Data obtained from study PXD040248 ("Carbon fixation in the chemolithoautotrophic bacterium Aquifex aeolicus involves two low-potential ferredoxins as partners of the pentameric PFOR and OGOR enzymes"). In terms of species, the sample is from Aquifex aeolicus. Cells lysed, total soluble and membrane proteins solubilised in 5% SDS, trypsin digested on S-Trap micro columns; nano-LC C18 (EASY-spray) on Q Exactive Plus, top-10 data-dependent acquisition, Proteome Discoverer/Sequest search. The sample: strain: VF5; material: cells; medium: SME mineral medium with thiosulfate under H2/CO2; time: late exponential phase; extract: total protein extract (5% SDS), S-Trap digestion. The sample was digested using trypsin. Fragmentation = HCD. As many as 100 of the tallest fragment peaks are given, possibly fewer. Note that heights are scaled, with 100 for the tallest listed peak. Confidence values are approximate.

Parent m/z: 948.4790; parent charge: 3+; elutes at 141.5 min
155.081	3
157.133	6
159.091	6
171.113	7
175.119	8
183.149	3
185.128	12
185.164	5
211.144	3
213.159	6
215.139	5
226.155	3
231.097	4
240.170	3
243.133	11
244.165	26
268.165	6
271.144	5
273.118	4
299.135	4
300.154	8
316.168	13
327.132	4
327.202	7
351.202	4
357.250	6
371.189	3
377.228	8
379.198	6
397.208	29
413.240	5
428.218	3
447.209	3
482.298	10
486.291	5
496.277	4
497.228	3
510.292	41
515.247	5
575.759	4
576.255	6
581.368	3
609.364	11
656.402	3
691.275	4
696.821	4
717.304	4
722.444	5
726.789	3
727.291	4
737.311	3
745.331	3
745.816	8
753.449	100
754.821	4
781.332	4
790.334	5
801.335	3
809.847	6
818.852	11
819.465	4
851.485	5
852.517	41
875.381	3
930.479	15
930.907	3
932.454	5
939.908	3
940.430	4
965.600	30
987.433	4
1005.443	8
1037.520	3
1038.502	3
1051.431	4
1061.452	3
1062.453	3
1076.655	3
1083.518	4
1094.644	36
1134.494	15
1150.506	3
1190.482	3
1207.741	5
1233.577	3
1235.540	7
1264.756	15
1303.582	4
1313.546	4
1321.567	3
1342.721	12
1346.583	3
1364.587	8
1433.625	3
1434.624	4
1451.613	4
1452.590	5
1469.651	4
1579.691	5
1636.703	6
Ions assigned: 244.165 [y2]; 357.250 [y3]; 486.291 [y4]; 656.402 [y6]; 753.449 [y7]; 377.228 [y7++]; 852.517 [y8]; 965.600 [y9]; 1094.644 [y10]; 1207.741 [y11]; 1264.756 [y12]; 185.128 [b2]; 316.168 [b3]; 447.209 [b4]; 576.255 [b5]; 691.275 [b6]; 1005.443 [b8]; 1134.494 [b9]; 1235.540 [b10]; 1364.587 [b11]; 1451.613 [b12]; 754.821 [b13++]; 1579.691 [b14]; 790.334 [b14++]; 1636.703 [b15]; 818.852 [b15++]; 939.908 [b17++]; 226.155 [y2-H2O]; 581.368 [y5-H2O]; 987.433 [b8-H2O]; 1346.583 [b11-H2O]; 717.304 [b12-H2O++]; 745.816 [b13-H2O++]; 781.332 [b14-H2O++]; 809.847 [b15-H2O++]; 930.907 [b17-H2O++]; 157.133 [a2]; 155.081 [int PG]; 171.113 [int GL]; 183.149 [int IP-CO]; 185.164 [int IV-CO]; 211.144 [int IP]; 213.159 [int IV]; 215.139 [int LE-CO]; 231.097 [int ET]; 243.133 [int LE]; 268.165 [int PGI]; 273.118 [int SGAG]; 300.154 [int GLE]; 371.189 [int AGLE]; 397.208 [int PGIE]; 413.240 [int GLEI]; 510.292 [int PGIEI]; 159.091 [Imm-W]
Candidates: {"LAMMEDKWETESGAGLEIVPGIEIPK": "99%"}
Modified residues: none | Formula: C126H203N29O41S2 | Protein: Cytochrome oxidase d subunit I (cydA, O67370) | Protein's organism: Aquifex aeolicus | Neutral mass: 2842.415 Da